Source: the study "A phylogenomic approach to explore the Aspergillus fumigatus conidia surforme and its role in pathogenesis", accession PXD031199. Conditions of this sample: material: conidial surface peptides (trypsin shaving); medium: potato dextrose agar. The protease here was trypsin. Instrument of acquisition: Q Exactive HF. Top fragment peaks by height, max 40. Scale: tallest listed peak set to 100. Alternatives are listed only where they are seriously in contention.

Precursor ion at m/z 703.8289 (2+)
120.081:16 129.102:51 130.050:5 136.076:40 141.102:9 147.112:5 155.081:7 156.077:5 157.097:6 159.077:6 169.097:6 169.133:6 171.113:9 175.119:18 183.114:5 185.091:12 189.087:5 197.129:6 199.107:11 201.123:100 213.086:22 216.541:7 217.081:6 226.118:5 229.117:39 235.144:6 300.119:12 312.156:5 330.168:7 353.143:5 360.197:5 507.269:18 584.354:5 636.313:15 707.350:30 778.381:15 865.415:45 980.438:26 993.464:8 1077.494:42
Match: DITPDSAAEFNAR
Certainty: near certain, 99%
Modified residues: none; Precursor mass error: -2.9 ppm; Explained intensity: 70%; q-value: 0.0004; Neutral mass: 1405.643 Da; Order taken from the database: D1-I2, N11-A12
Interpreted peaks:
F immonium 120.081
int. SA 159.077
int. TP-CO 171.113
y1 175.119
int. PD-CO 185.091
int. TP 199.107
a2 201.123
int. PD 213.086
b2 229.117
int. PDS 300.119
b3-H2O 312.156
b3 330.168
y3 360.197
y4 507.269
y5 636.313
y6 707.350
y7 778.381
y8 865.415
y9 980.438
y10 1077.494